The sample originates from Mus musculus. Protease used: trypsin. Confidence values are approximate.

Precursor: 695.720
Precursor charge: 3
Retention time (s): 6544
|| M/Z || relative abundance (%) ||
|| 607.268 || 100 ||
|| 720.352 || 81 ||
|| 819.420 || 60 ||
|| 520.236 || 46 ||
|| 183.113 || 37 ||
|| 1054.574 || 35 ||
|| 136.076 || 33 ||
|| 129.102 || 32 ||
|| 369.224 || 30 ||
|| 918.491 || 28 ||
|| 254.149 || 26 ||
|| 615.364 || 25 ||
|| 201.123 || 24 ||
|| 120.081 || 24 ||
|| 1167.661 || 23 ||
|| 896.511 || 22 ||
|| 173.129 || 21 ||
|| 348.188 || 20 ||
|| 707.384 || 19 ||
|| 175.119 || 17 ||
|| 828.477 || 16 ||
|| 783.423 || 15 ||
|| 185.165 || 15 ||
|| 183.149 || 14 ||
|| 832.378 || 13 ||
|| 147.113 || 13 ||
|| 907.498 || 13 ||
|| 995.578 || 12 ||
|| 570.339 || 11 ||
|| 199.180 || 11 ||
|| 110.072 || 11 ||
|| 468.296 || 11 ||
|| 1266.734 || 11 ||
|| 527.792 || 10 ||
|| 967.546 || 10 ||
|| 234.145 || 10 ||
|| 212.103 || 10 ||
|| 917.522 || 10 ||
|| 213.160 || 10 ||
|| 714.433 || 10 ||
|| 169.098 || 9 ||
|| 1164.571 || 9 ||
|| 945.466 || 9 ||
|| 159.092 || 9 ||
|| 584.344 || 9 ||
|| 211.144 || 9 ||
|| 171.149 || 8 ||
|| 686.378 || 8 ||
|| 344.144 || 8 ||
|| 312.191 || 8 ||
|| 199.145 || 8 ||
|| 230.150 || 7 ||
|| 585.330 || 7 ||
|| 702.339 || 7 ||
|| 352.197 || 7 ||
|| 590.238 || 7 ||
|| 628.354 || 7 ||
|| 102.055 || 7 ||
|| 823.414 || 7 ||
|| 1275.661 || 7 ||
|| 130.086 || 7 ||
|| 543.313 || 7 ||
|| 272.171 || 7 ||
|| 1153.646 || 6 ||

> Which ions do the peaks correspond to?
147.11  y1
234.15  y2
348.19  y3
520.24  y5
607.27  y6
720.35  y7
819.42  y8
918.49  y9
907.50  y17(2+)
201.12  b2
1054.57  b10
527.79  b10(2+)
1167.66  b11
1266.73  b12
129.10  y1-H2O
130.09  y1-NH3
590.24  y6-NH3
702.34  y7-H2O
183.11  b2-H2O
254.15  b3-H2O
173.13  a2
169.10  int AP
171.15  int VV-CO
183.15  int PL-CO
185.17  int IV-CO
199.15  int VV
211.14  int PL
213.16  int IV
230.15  int TK
312.19  int PLT
344.14  int VDE
102.06  imm. E

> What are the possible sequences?
ISAPLTKVDEIVVLSGDNSK, secure

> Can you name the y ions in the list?
y1, y2, y3, y5, y6, y7, y8, y9 and y17.

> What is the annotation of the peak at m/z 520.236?
Ion y5 is the peak at m/z 520.236: the last 5 residues (GDNSK), charge 1+.